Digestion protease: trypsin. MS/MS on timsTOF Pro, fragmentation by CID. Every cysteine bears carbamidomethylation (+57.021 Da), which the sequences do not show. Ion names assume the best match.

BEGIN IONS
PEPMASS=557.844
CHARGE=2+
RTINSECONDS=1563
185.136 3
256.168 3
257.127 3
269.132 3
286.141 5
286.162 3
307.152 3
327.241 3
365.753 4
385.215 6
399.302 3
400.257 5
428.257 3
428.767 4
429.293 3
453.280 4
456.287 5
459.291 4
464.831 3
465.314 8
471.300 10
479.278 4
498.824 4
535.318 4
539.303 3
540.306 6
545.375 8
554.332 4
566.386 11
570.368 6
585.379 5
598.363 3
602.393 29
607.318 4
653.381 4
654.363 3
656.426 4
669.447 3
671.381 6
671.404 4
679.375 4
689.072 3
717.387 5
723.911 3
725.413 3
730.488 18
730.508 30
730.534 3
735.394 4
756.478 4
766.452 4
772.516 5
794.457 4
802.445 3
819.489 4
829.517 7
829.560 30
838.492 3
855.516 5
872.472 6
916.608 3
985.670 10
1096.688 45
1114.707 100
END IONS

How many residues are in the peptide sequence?
11 residues in total.

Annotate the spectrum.
256.168: int(GVV), 286.141: b3, 327.241: int(VVK), 365.753: y7²⁺, 385.215: b4, 428.257: b9²⁺, 545.375: y5, 585.379: y6-NH3, 602.393: y6, 653.381: b7-H2O, 654.363: b7-NH3, 671.381: b7, 730.488: y7, 766.452: b8-H2O, 829.560: y8, 838.492: b9-NH3, 855.516: b9, 985.670: y10

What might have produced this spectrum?
EGVVKGTLALK
Est. probability: 0.99